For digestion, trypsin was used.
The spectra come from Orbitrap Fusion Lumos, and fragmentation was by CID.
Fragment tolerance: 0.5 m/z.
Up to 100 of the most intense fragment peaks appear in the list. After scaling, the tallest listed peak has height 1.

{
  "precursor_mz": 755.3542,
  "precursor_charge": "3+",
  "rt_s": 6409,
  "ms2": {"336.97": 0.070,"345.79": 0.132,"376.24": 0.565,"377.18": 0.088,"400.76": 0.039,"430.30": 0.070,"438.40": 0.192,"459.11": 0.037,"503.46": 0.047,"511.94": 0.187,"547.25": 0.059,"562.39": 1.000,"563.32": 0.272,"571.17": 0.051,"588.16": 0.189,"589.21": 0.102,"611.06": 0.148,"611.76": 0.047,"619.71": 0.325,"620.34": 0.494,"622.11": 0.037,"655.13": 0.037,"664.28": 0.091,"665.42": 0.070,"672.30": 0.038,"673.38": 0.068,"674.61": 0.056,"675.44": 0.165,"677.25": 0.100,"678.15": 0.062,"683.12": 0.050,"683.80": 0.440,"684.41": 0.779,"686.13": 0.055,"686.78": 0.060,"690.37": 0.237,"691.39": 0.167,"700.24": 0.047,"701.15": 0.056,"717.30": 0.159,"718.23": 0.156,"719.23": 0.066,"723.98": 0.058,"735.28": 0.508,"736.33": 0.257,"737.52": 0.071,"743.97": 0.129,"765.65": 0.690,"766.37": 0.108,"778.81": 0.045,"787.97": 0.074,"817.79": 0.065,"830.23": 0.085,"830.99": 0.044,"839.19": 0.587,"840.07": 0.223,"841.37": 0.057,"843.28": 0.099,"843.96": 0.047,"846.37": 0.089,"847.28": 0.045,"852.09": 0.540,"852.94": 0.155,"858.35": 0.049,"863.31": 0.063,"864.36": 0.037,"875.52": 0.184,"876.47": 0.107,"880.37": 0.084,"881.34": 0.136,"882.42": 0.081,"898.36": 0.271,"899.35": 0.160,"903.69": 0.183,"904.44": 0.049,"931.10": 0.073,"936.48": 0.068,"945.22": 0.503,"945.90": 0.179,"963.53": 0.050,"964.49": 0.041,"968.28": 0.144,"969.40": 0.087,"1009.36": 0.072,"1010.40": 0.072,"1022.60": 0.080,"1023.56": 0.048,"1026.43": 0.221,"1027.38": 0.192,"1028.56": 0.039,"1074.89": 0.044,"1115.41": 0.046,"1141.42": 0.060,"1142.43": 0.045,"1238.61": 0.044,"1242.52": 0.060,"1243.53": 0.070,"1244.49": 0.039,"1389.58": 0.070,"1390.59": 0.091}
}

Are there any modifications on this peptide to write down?
Yes, specifically a TMT 6/10/11-plex tag on K16.

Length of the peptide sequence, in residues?
Residue count: 16.

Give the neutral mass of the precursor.
By the relation M = (m/z − 1.00728) × 3, M is 2263.041 Da.

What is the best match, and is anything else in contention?
SENQEFYQDTFGQQWK[TMT6plex] (99%)

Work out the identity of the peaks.
376.24 y1, 562.39 y2, 690.37 y3, 345.79 y3(2+), 875.52 y5, 438.40 y5(2+), 1022.60 y6, 511.94 y6(2+), 1238.61 y8, 619.71 y8(2+), 683.80 y9(2+), 765.65 y10(2+), 839.19 y11(2+), 903.69 y12(2+), 459.11 b4, 588.16 b5, 735.28 b6, 898.36 b7, 1026.43 b8, 1141.42 b9, 1242.52 b10, 1389.58 b11, 723.98 b12(2+), 787.97 b13(2+), 852.09 b14(2+), 945.22 b15(2+), 673.38 y3-NH3, 717.30 b6-H2O, 880.37 b7-H2O, 881.34 b7-NH3, 1009.36 b8-NH3, 778.81 b13-H2O(2+), 377.18 y1 isotope, 563.32 y2 isotope, 736.33 b6 isotope, 876.47 y5 isotope, 882.42 b7-NH3 isotope, 899.35 b7 isotope, 1023.56 y6 isotope, 1142.43 b9 isotope

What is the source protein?
Heterogeneous nuclear ribonucleoprotein Q (SYNCRIP, O60506), residues 608 to 623.